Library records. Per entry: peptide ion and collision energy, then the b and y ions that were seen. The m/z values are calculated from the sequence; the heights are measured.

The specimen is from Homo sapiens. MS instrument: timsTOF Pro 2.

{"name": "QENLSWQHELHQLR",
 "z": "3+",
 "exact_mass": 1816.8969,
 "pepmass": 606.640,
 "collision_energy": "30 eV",
 "peaks": {"1060.565": [0.41, "y8"], "932.506": [0.30, "y7"], "845.426": [1.00, "y13(2+)"], "822.400": [0.34, "b13(2+)"], "795.447": [0.74, "y6"], "780.905": [0.37, "y12(2+)"], "723.884": [0.92, "y11(2+)"], "667.342": [0.56, "y10(2+)"], "666.405": [0.53, "y5"], "623.826": [0.70, "y9(2+)"], "553.320": [0.34, "y4"], "466.757": [0.50, "y7(2+)"], "416.262": [0.43, "y3"]}}

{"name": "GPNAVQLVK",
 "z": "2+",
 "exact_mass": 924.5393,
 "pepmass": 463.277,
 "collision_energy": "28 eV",
 "peaks": {"771.472": [0.49, "y7"], "657.429": [0.79, "y6"], "586.392": [1.00, "y5"], "487.324": [0.61, "y4"], "340.162": [0.58, "b4"], "269.124": [0.89, "b3"]}}

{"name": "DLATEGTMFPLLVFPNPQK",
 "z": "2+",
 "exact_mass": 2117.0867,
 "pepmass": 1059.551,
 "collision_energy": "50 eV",
 "peaks": {"1388.713": [0.17, "b13"], "1152.678": [1.00, "y10"], "942.541": [0.43, "y8"], "829.457": [0.54, "y7"], "819.355": [0.53, "b8"], "730.388": [0.81, "y6"], "587.267": [0.79, "b6"], "583.320": [0.57, "y5"], "401.203": [0.93, "b4"], "372.224": [0.81, "y3"], "300.155": [0.64, "b3"]}}

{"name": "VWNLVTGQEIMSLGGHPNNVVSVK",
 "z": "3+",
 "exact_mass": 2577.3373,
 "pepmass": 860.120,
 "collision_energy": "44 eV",
 "peaks": {"1307.707": [0.47, "y13"], "1271.645": [0.25, "b11"], "1220.675": [0.10, "y12"], "1107.591": [0.21, "y11"], "1090.081": [0.33, "y21(2+)"], "1050.569": [0.26, "y10"], "1033.539": [0.24, "y20(2+)"], "1024.505": [0.35, "b19(2+)"], "984.004": [0.37, "y19(2+)"], "933.481": [0.42, "y18(2+)"], "904.970": [0.54, "y17(2+)"], "861.935": [0.44, "b16(2+)"], "856.489": [0.32, "y8"], "840.941": [0.38, "y16(2+)"], "713.398": [0.26, "b6"], "554.299": [0.44, "y11(2+)"], "513.282": [0.34, "b4"], "400.198": [1.00, "b3"], "333.213": [0.21, "y3"]}}